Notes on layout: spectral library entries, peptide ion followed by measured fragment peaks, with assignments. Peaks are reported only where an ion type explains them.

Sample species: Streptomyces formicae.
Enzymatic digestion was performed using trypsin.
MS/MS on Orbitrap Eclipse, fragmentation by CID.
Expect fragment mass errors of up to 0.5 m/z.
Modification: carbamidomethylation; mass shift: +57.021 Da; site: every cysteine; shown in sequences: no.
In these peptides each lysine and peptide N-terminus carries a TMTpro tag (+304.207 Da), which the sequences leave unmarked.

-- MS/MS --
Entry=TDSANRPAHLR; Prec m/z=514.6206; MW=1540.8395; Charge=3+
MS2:
175.03 : 17 <y1>
288.17 : 4 <y2>
475.35 : 41 <b6 2+>
496.16 : 7 <y4>
502.25 : 16 <y9-H2O 2+>
503.29 : 35 <b2-H2O>
508.82 : 41 <precursor-H2O 3+>
511.25 : 9 <y9 2+>
521.28 : 100 <b2>
522.27 : 14 <b2 13C>
593.34 : 51 <y5>
594.34 : 14 <y5 13C>
608.26 : 4 <b3>
627.85 : 22 <b9 2+>
679.34 : 6 <b4>
684.32 : 47 <b10 2+>
793.43 : 4 <b5>
Conf.: confident

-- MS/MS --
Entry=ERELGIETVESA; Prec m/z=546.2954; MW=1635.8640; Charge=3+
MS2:
177.10 : 9 <y2>
288.08 : 9 <y3-H2O>
306.12 : 6 <y3>
501.67 : 7 <b6 2+>
540.34 : 14 <precursor-H2O 3+>
566.43 : 9 <b7 2+>
616.80 : 9 <b8 2+>
666.40 : 63 <b9 2+>
730.30 : 2 <y7-H2O>
730.88 : 100 <b10 2+>
765.36 : 4 <b11-H2O 2+>
774.41 : 16 <b11 2+>
Conf.: confident